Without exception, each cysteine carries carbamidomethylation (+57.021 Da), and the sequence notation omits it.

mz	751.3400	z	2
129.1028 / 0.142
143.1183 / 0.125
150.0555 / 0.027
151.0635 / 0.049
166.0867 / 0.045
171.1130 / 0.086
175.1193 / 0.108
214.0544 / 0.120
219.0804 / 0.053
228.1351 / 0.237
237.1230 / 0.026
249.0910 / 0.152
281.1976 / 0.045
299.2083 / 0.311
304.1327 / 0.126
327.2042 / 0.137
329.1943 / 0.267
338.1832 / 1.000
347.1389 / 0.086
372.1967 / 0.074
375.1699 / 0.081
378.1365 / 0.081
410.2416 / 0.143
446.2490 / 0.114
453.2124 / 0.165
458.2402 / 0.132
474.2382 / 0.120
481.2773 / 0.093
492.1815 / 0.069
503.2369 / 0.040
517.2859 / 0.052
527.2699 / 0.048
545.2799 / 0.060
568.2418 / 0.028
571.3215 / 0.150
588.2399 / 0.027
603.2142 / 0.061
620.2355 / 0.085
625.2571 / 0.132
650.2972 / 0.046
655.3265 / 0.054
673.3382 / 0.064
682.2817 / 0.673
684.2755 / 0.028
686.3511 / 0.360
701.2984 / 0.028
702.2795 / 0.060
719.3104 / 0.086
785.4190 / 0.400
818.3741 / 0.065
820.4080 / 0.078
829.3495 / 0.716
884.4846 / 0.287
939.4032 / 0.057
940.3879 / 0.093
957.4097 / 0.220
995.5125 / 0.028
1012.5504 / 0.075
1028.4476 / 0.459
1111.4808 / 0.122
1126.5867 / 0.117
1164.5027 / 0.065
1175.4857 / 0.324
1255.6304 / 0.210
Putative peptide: GLGVM[+15.9949]AQFGGDDYR (prob. 99%)
Modifications: oxidation on M5
Formula: C64H96N18O22S
Calculated mass: 1500.6667 Da
Matched intensity: 64%
Measured neutral mass: 1500.665 Da
Residues whose order the peaks leave open: G1-L2
Assigned peaks: y1 at 175.1193; y2 at 338.1832; y3 at 453.2124; y4 at 568.2418; y5 at 625.2571; y6 at 682.2817; y7 at 829.3495; y8 at 957.4097; y9 at 1028.4476; y10 at 1175.4857; y10++ at 588.2399; b2 at 171.1130; b3 at 228.1351; b4 at 327.2042; b5 at 474.2382; b6 at 545.2799; b7 at 673.3382; b8 at 820.4080; b12 at 1164.5027; y8-H2O at 939.4032; y8-NH3 at 940.3879; y10-CH4SO at 1111.4808; b5-CH4SO at 410.2416; b6-CH4SO at 481.2773; b6-H2O at 527.2699; b7-H2O at 655.3265; a2 at 143.1183; a4 at 299.2083; a6 at 517.2859; int. M[+15.9949]A at 219.0804; int. GVM[+15.9949] at 304.1327; int. M[+15.9949]AQ at 347.1389; int. GVM[+15.9949]A at 375.1699

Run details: Origin (species): Homo sapiens. Precursor fragmentation: HCD.